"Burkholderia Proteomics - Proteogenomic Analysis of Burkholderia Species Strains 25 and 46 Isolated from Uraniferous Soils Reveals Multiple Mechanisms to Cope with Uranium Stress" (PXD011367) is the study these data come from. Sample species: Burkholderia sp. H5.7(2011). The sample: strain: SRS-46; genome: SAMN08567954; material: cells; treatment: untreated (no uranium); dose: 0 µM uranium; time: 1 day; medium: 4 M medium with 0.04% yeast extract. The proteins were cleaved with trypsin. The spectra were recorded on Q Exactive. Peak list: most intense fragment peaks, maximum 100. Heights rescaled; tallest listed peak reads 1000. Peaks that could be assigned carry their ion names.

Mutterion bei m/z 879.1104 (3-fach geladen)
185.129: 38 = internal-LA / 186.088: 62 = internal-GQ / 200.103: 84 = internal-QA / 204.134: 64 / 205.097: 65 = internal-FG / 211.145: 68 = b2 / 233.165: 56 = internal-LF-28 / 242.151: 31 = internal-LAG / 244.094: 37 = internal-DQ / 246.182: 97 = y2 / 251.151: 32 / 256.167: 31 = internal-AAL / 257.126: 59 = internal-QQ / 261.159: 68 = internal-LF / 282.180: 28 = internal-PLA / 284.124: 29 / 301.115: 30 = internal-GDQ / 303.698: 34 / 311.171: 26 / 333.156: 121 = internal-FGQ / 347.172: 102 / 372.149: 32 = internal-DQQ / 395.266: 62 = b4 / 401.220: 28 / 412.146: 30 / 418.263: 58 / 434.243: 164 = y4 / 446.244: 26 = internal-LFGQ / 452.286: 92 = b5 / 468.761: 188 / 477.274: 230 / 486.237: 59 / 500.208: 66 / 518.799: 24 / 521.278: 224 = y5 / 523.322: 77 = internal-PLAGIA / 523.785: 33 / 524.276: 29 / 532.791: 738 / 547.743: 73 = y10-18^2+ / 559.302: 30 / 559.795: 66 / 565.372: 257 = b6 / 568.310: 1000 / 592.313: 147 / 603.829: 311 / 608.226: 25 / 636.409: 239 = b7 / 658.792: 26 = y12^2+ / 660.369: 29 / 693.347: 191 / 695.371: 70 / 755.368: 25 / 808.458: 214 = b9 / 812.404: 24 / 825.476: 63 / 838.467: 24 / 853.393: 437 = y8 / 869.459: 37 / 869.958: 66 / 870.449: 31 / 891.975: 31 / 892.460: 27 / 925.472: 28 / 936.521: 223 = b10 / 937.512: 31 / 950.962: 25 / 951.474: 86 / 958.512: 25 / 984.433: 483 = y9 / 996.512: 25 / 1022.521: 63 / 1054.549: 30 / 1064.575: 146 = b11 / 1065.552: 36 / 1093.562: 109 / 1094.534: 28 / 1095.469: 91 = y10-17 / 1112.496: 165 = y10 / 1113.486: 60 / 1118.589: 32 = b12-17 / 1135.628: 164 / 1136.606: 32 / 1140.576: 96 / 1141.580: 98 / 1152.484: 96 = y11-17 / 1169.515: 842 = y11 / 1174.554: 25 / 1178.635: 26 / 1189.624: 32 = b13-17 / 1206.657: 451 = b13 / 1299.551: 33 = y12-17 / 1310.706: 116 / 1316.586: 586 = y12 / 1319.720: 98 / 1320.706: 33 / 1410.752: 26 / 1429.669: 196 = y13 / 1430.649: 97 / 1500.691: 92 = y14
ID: IPLAGIAGDQQAALFGQMCTQSGMVK 0.95
Elemental formula: C113H187N31O35S3
Monoisotopic mass: 2634.2968 Da
Mass error: +4.8 ppm
Intensity explained: 54%
Bonds covered: 18 of 25
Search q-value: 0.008
Protein: Glycerol kinase (glpK, A0A106IA74)
Residues: 236-261
Order not fixed by the main ion series: I1-P2, L3-A4, G8-D9, C19-Q21, G23-M24, V25-K26